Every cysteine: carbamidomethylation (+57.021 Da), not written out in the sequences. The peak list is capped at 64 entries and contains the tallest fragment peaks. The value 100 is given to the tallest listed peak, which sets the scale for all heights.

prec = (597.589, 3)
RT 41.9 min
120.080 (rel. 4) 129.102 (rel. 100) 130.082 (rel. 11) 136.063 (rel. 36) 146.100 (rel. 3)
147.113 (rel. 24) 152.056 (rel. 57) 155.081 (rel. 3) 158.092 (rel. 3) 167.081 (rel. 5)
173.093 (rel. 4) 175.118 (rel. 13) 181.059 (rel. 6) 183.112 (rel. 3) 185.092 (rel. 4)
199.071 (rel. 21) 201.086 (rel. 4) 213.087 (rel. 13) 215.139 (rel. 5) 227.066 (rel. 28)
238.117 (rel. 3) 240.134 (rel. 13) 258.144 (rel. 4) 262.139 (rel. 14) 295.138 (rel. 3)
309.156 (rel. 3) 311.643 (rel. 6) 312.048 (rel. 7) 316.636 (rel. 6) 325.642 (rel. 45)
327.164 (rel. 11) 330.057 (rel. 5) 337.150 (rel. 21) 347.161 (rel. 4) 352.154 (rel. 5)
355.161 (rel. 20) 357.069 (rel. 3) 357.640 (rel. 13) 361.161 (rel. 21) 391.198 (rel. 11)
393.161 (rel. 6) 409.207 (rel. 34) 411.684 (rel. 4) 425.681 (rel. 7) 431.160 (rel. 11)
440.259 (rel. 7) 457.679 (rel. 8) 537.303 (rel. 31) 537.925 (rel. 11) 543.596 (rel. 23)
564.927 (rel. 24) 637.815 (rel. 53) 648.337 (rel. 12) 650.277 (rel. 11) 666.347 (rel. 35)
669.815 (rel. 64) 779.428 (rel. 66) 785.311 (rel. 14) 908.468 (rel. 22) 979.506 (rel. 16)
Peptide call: (ac)-S(ph)DKPDM(ox)AEIEKFDK (99%)
Modified residues: acetylation on the N-terminus, phosphorylation on S1 and oxidation on M6 | Formula: C73H116N17O31PS | Intensity explained: 64% | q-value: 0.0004 | Protein match: Thymosin beta-4 (TMSB4X, P62328) | Residues: 2-15 | Residues whose order the peaks leave open: S1-K3, P4-M6
Ions assigned:
- 147.113: y1
- 262.139: y2
- 409.207: y3
- 537.303: y4
- 666.347: y5
- 779.428: y6
- 908.468: y7
- 979.506: y8
- 669.815: y11²⁺
- 129.102: y1-H2O
- 391.198: y3-H2O
- 648.337: y5-H2O
- 637.815: y11-CH4SO²⁺
- 227.066: b2-H3PO4
- 355.161: b3-H3PO4
- 357.640: b6-H3PO4²⁺
- 785.311: b7-H3PO4
- 393.161: b7-H3PO4²⁺
- 457.679: b8-H3PO4²⁺
- 564.927: precursor-H3PO4³⁺
- 173.093: int. AE-CO
- 185.092: int. PD-CO
- 201.086: int. AE
- 213.087: int. PD
- 240.134: int. EK-H2O
- 258.144: int. EK
- 431.160: int. PDM(ox)A
- 120.080: immonium F

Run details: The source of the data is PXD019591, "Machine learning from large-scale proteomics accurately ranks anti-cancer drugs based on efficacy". The sample comes from Homo sapiens. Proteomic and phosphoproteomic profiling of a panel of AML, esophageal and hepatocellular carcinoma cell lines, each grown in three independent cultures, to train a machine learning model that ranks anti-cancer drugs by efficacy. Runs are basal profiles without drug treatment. Conditions of this sample: material: cancer cell line. Proteins were proteolysed with trypsin. Data were collected on Q Exactive Plus.